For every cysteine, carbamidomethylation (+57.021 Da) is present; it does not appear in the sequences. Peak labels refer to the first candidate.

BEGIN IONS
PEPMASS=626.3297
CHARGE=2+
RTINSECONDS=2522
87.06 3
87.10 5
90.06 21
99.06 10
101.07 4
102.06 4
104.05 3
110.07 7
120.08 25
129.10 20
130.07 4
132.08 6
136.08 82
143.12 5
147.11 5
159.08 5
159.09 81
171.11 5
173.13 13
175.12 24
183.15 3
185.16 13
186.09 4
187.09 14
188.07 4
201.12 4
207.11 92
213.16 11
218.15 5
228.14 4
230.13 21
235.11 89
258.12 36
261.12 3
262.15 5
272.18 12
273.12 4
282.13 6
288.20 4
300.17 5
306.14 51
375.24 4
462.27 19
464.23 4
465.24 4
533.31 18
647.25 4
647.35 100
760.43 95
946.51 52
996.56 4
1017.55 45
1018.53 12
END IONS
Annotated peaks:
87.06	Imm-N
136.08	Imm-Y
159.08	internal AS
159.09	Imm-W
173.13	internal SI-CO
175.12	y1
186.09	internal NA
201.12	internal SI
207.11	a2
228.14	internal LN
230.13	internal AW-CO
235.11	b2
258.12	internal AW
262.15	y2
272.18	internal WL-CO
273.12	internal NAS
300.17	internal WL
306.14	b3
375.24	y3
462.27	y4
533.31	y5
647.35	y6
760.43	y7
946.51	y8
1017.55	y9
Call: AYAWLNASISR
Reliability: 0.99
Other possibilities: none
Mods: none
Elemental formula: C57H86N16O16
Monoisotopic mass: 1250.6408 Da
Mass error: +3.3 ppm
Intensity explained: 80%
Neutral mass: 1250.645 Da
Residues whose order the peaks leave open: A1-Y2

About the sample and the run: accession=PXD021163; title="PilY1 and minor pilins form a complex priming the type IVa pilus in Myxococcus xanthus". organism=Myxococcus xanthus DK 1622. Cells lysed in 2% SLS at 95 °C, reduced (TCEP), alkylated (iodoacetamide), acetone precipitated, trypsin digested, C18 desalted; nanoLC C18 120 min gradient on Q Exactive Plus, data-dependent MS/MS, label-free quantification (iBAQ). Experimental condition: strain: DK1622 derivative. Proteins were cut into peptides with trypsin.